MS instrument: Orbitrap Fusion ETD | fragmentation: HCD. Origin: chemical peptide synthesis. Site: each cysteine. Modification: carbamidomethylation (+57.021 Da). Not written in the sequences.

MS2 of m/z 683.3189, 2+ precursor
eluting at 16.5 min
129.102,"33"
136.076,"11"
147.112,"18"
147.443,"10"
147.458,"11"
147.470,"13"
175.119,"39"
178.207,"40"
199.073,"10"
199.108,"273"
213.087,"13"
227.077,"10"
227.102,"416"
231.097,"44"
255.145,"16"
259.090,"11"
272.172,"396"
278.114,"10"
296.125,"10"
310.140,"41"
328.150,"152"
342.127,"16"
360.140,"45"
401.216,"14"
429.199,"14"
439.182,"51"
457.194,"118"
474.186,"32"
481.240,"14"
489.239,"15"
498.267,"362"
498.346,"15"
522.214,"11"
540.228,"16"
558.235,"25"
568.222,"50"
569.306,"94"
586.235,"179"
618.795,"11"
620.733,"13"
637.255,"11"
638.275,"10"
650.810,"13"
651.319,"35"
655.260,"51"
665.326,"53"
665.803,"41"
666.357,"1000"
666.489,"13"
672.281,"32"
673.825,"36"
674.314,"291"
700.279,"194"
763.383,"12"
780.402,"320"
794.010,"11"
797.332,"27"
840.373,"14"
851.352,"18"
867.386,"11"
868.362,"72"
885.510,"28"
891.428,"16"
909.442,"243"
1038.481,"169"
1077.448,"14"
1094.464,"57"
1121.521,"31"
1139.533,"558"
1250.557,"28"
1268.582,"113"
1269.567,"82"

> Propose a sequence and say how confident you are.
PETEENPAPEPR (99%)

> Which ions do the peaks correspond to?
y1 at 175.119; a2 at 199.108; ET-H2O internal at 213.087; b2 at 227.102; ET internal at 231.097; y2-NH3 at 255.145; EE internal at 259.090; y2 at 272.172; b3-H2O at 310.140; b3 at 328.150; ETE-H2O internal at 342.127; ETE internal at 360.140; y3 at 401.216; a4 at 429.199; b4-H2O at 439.182; b4 at 457.194; TEEN internal at 474.186; y4-NH3 at 481.240; y4 at 498.267; a5 at 558.235; b5-H2O at 568.222; y5 at 569.306; b5 at 586.235; y6 at 666.357; a6 at 672.281; prec-H2O++ at 674.314; b6 at 700.279; y7 at 780.402; b7 at 797.332; a8 at 840.373; b8 at 868.362; y8-H2O at 891.428; y8 at 909.442; y9 at 1038.481; b10 at 1094.464; y10-H2O at 1121.521; y10 at 1139.533; y11-H2O at 1250.557; y11 at 1268.582; y11 isotope at 1269.567

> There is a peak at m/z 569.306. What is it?
The m/z 569.306 peak is y5, meaning the last 5 residues (APEPR), charge 1+.

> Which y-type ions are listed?
y1, y2, y3, y4, y5, y6, y7, y8, y9, y10 and y11.